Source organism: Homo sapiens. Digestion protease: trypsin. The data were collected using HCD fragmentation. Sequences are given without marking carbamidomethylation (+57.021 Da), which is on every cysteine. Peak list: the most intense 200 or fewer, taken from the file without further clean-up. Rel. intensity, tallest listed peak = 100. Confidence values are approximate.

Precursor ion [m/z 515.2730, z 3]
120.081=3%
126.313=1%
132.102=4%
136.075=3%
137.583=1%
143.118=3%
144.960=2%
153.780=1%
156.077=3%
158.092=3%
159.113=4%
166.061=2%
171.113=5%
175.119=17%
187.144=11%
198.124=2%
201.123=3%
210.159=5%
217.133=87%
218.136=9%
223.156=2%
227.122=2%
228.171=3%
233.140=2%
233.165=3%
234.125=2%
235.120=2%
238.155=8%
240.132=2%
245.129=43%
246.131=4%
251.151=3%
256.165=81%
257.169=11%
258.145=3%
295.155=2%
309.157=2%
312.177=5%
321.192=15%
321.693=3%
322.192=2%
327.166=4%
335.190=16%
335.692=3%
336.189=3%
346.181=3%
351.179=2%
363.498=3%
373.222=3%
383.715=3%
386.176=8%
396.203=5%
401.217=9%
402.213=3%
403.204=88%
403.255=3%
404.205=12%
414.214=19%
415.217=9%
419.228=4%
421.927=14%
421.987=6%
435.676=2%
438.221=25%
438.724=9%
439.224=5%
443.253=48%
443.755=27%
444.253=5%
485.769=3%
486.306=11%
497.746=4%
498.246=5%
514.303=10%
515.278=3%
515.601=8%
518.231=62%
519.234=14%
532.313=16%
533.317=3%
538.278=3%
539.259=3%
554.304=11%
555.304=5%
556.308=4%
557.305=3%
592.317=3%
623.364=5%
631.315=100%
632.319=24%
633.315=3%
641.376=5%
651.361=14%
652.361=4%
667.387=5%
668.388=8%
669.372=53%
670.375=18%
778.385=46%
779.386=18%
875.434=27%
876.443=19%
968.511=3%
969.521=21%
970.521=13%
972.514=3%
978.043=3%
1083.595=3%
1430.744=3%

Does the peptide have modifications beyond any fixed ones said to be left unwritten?
Yes. To be listed: carbamylation on the N-terminus.

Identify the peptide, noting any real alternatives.
(carb)-LVYIHPFIDGNGR
How sure: high, 99%

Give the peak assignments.
120.081 Imm-F, 136.075 Imm-Y, 158.092 y1-17, 175.119 y1, 217.133 int. PF-28, 218.136 int. PF-28 iso1, 223.156 int. IH-28, 228.171 a2, 235.120 int. HP, 238.155 b2-18, 245.129 int. PF, 246.131 int. PF iso1, 251.151 int. IH, 256.165 b2, 257.169 b2 iso1, 335.190 b5^2, 335.692 b5^2 iso1, 346.181 y3, 383.715 b6^2, 386.176 y4-17, 401.217 b3-18, 403.204 y4, 404.205 y4 iso1, 414.214 int. YIH, 415.217 int. YIH iso1, 419.228 b3, 438.221 y8^2, 438.724 y8^2 iso1, 439.224 y8^2 iso2, 497.746 y9-18^2, 518.231 y5, 519.234 y5 iso1, 532.313 b4, 533.317 b4 iso1, 631.315 y6, 632.319 y6 iso1, 641.376 a5, 651.361 b5-18, 652.361 b5-18 iso1, 669.372 b5, 670.375 b5 iso1, 778.385 y7, 779.386 y7 iso1, 875.434 y8, 876.443 y8 iso1

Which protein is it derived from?
Protein adenylyltransferase FICD (FICD, Q9BVA6), residues 359 to 371.